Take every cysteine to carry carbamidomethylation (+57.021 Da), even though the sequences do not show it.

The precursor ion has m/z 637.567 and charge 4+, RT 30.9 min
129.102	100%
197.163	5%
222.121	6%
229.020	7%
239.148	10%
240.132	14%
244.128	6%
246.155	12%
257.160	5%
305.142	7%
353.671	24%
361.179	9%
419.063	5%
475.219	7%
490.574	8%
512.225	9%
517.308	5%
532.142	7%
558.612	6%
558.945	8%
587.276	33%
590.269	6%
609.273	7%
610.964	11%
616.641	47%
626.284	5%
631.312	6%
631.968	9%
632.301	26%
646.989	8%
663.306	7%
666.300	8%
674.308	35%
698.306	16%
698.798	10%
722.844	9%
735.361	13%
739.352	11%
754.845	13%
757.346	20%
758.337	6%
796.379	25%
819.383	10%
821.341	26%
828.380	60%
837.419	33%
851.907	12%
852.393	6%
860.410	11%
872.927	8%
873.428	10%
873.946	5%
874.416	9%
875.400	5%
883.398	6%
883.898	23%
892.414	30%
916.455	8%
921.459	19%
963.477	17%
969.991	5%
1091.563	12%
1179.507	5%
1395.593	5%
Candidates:
1) KHMDPPPAPVQDRSPSPRHPDVS (probable)
PTMs: none; Elemental formula: C109H171N35O34S; Monoisotopic mass: 2546.2448 Da; Backbone bonds with an ion: 7 of 22; Order not fixed by the main ion series: K1-D4, P9-V10, Q11-R13, S14-S23
Peak identities: 305.142 b5²⁺ | 353.671 b6²⁺ | 490.574 b13³⁺ | 512.225 b4 | 558.612 y15³⁺ | 558.945 y15³⁺ M+1 | 609.273 b5 | 646.989 y18³⁺ | 735.361 b13²⁺ | 739.352 y13²⁺ | 837.419 y15²⁺ | 872.927 y16²⁺ | 873.428 y16²⁺ M+1 | 874.416 b8 | 921.459 y17²⁺ | 969.991 y18²⁺
Another precursor seems to contribute: KQFLSETEKM(+15.99)SPEDRA, charge 3, m/z 637.97; its peaks: 246.155 y2 | 257.160 b2 | 361.179 y3 | 517.308 b4 | 587.276 y5 | 674.308 y6 | 821.341 y7 | 1091.563 b9 | 1395.593 y12

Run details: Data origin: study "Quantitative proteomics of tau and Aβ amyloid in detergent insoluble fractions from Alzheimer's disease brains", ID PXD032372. Species: Homo sapiens. Conditions of this sample: material: frontal cortex; clinical group: Alzheimer's disease. The peptides result from digestion with Lys-N. Peptides were fragmented with HCD and the spectra were recorded on Orbitrap Eclipse.